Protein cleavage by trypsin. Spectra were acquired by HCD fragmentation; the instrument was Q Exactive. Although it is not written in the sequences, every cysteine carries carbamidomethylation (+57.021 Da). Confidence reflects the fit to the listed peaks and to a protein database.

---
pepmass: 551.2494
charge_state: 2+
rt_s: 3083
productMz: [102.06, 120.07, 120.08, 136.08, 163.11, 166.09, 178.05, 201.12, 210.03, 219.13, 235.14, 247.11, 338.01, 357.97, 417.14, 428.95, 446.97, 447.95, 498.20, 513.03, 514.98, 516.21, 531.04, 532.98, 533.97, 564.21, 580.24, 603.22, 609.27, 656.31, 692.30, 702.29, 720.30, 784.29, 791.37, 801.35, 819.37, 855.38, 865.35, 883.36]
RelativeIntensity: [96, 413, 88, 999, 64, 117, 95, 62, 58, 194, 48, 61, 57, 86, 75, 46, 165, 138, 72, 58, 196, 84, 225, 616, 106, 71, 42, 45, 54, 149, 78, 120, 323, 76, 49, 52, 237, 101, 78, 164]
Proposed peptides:
  VM[Oxidation]GPDFGYVT (99%)
Modifications: oxidation on M2
Theoretical neutral mass: 1100.4848 Da
Intensity explained: 57%
Bonds covered: 5 of 9
Protein match: Protein-arginine deiminase type-4 (PADI4, Q9UM07)
Position in protein: 384-393
Peptide ends: one end was not made by the enzyme
Peak identities:
y1-H2O	102.06
y1	120.07
immonium F	120.08
immonium Y	136.08
y2-H2O	201.12
y2	219.13
b2	247.11
internal M[Oxidation]GPD	417.14
b5-H2O	498.20
b5	516.21
internal PDFGY	580.24
b7-CH4SO	656.31
a7	692.30
b7-H2O	702.29
b7	720.30
b8-CH4SO	819.37
b8-H2O	865.35
b8	883.36